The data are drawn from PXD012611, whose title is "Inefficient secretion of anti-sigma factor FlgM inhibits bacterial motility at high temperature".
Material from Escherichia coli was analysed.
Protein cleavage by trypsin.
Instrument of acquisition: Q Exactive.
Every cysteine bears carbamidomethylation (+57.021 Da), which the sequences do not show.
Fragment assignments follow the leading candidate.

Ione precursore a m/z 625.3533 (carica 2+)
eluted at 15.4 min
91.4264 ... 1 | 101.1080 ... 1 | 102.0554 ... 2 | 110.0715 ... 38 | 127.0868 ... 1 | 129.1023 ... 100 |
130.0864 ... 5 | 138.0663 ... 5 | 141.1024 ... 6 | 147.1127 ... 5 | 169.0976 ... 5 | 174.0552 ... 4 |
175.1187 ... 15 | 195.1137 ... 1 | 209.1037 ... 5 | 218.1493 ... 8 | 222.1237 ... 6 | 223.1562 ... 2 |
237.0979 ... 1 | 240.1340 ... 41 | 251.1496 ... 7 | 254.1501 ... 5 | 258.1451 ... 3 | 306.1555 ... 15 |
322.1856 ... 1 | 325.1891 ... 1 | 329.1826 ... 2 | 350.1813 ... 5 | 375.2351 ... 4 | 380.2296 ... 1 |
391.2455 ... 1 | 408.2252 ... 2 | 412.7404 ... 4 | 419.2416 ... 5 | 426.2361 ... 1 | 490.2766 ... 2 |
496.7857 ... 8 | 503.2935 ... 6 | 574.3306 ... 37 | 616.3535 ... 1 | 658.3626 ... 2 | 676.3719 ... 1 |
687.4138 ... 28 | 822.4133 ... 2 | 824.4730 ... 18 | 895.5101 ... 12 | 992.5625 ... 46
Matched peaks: K immonium at 101.1080, a1+ at 102.0554, H immonium at 110.0715, internal PA-CO at 141.1024, internal PA at 169.0976, y1+ at 175.1187, internal AH at 209.1037, internal HL-CO at 223.1562, b2-H2O+ at 240.1340, internal HL at 251.1496, b2+ at 258.1451, internal PAH at 306.1555, internal AHL at 322.1856, internal QSI at 329.1826, y3+ at 375.2351, b4-H2O+ at 408.2252, y7++ at 412.7404, internal PAHL at 419.2416, b4+ at 426.2361, internal PAHLA at 490.2766, y9++ at 496.7857, y4+ at 503.2935, y5+ at 574.3306, parent-H2O++ at 616.3535, b6-H2O+ at 658.3626, b6+ at 676.3719, y6+ at 687.4138, y7+ at 824.4730, y8+ at 895.5101, y9+ at 992.5625
Match: EKPAHLAQSIR (prob. 0.99)
Elemental formula: C54H92N18O16
Bond coverage: 8 of 10
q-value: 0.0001
Protein: Putative glucose-6-phosphate 1-epimerase (yeaD, P39173)
Position in protein: 280-290
Observed mass: 1248.692 Da